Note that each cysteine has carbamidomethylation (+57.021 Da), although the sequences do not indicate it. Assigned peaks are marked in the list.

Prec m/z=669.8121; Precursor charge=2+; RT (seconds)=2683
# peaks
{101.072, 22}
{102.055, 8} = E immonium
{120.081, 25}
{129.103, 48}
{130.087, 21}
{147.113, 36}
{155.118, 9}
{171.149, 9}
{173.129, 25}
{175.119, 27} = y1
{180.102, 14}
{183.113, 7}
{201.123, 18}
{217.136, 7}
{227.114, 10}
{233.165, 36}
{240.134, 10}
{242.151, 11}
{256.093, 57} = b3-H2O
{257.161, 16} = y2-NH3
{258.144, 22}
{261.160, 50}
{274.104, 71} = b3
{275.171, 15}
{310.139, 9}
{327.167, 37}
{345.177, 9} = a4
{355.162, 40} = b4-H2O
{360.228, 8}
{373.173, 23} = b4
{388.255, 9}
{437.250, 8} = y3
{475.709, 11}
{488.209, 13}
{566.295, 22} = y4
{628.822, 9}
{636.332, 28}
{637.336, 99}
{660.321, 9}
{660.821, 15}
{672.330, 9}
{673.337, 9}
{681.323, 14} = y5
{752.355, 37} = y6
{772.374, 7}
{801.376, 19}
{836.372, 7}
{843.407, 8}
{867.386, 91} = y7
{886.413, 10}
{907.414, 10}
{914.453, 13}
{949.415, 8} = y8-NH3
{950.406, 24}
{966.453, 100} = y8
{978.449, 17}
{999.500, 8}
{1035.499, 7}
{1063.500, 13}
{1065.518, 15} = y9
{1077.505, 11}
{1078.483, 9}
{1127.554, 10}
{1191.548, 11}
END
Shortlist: {"GDTVVDADEYVR": "confident, 99%"}
Mods: none
Molecular formula: C56H87N15O23
Share of listed intensity explained: 39%
From protein: Acetyl-CoA acetyltransferase (Pden_2026, A1B3M4)
Position in protein: 208-219
Species: Paracoccus denitrificans
Precursor neutral mass: 1337.610 Da
Probable second peptide in the scan: SREDALEM[Oxidation]LQK, 2+, precursor 668.33. Ions: y1 147.113, y2 275.171, y3 388.255, b4 488.209, b6 672.330, b7 801.376

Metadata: The sample comes from Paracoccus denitrificans PD1222. Sample conditions: strain: PD1222; material: cells; time: mid-exponential phase; extract: SDS lysate, tryptic peptides (SP3). Enzyme used for proteolysis: trypsin. The measurements were made on Q Exactive.